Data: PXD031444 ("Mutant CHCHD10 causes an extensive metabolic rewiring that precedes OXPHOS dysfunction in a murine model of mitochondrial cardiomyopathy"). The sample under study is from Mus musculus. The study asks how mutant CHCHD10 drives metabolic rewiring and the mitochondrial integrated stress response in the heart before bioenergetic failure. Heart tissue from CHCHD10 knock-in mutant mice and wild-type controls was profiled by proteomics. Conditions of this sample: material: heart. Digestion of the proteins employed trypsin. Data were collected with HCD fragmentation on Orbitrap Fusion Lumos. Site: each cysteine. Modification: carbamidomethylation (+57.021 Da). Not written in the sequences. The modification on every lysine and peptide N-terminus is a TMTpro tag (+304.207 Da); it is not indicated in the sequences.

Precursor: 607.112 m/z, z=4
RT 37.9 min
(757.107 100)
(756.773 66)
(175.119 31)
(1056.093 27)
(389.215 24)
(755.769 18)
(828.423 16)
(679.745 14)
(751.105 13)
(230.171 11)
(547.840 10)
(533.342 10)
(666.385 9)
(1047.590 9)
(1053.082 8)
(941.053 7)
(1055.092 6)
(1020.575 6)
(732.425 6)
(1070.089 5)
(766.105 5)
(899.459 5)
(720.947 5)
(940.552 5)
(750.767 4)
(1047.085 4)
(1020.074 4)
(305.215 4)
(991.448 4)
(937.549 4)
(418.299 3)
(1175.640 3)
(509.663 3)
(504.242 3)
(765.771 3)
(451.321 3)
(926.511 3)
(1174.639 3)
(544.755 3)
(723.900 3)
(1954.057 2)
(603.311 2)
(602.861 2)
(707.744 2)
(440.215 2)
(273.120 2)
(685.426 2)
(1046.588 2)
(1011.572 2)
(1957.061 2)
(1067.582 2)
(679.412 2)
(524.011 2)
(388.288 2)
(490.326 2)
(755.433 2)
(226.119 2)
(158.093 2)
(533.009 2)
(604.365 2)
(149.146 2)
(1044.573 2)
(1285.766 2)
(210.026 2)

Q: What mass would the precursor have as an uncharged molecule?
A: Evaluating 4 × (m/z − 1.00728) gives 2424.419 Da.

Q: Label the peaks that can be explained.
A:
175.119  y1 +R
389.215  y3 +VD
504.242  y4 +D
603.311  y5 +V
828.423  y7 +PQ
899.459  y8 +A
666.385  y9 2+ +K
723.900  y10 2+ +D
418.299  b1 +L
490.326  b3 2+ +KE
547.840  b4 2+ +D
509.663  b5 3+ +K
533.342  b6 3+ +A
679.745  b10 3+
751.105  b12 3+ +VD
158.093  y1-NH3
273.120  y2-NH3
602.861  precursor-NH3 4+
440.215  int(PQVD)
305.215  cleaved tag

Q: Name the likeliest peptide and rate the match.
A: LKEDKAPQVDVDR (almost certain, 99%)

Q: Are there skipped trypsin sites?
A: Cleavage did not occur after K2 and K5; the total is 2.

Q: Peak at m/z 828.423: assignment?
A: The signal at m/z 828.423 is annotated y7: the last 7 residues (PQVDVDR), charge 1+.

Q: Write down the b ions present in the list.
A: b1, b3, b4, b5, b6, b10 and b12.